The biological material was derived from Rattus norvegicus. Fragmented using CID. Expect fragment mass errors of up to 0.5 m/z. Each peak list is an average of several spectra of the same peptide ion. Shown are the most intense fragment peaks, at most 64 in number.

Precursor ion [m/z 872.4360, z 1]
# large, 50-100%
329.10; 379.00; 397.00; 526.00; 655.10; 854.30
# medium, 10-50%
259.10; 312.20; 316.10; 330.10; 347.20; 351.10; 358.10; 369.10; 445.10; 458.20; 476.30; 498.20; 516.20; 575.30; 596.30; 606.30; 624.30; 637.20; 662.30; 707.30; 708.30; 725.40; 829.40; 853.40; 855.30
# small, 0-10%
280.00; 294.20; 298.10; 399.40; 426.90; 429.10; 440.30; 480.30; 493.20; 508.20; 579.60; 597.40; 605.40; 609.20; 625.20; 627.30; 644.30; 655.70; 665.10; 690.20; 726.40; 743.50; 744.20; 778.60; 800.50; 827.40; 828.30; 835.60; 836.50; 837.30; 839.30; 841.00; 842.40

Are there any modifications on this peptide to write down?
Yes, report cyclisation to pyroglutamate on Q1.

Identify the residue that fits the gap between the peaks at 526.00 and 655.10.
Gap 129.10: glutamate (E), residue mass 129.04.

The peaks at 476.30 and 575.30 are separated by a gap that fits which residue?
The distance between the peaks is 99.00, which fits the residue mass of valine (V), 99.07.

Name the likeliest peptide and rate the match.
#1 Q(pyro)VSVEEAK	almost certain

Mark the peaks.
347.20 y3, 369.10 a4, 379.00 b4-18, 397.00 b4, 458.20 y4-18, 476.30 y4, 498.20 a5, 526.00 b5, 575.30 y5, 637.20 b6-18, 655.10 b6, 662.30 y6, 854.30 precursor-18